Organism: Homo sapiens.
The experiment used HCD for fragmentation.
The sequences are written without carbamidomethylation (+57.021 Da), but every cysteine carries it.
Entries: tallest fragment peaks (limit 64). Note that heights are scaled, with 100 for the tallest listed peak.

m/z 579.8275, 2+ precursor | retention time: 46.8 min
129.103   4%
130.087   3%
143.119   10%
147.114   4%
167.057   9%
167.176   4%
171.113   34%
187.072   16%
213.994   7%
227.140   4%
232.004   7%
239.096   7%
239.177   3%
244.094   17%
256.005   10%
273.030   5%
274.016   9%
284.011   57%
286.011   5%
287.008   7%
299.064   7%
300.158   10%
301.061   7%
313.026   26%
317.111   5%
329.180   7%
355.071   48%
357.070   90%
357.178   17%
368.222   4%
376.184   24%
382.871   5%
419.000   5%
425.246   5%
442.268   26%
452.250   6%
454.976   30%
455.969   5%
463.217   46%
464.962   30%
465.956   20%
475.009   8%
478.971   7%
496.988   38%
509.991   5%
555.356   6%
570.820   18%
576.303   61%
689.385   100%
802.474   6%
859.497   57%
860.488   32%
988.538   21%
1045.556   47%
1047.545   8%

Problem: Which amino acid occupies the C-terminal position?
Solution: Lysine [K].

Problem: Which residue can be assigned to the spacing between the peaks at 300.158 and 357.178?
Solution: Here the gap is 57.020, a match for glycine (G) with its residue mass of 57.021.

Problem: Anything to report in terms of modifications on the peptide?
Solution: No modifications to list.

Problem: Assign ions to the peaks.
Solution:
m/z 129.103: y1-H2O
m/z 130.087: y1-NH3
m/z 143.119: a2
m/z 147.114: y1
m/z 171.113: b2
m/z 187.072: GE internal
m/z 244.094: GEG internal
m/z 300.158: b3
m/z 317.111: SGGD internal
m/z 357.178: b4
m/z 376.184: y4
m/z 452.250: b5-H2O
m/z 463.217: y5
m/z 570.820: precursor-H2O++
m/z 576.303: y6
m/z 689.385: y7
m/z 802.474: y8
m/z 859.497: y9
m/z 988.538: y10
m/z 1045.556: y11

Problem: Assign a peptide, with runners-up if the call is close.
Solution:
- LGEGILLSGGDK, probability 99%

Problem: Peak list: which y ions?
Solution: y1, y4, y5, y6, y7, y8, y9, y10 and y11.

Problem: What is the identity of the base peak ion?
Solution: It is y7 at m/z 689.385: the last 7 residues (LLSGGDK), charge 1+.

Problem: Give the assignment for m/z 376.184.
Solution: You are looking at y4 at m/z 376.184, which corresponds to the last 4 residues (GGDK), charge 1+.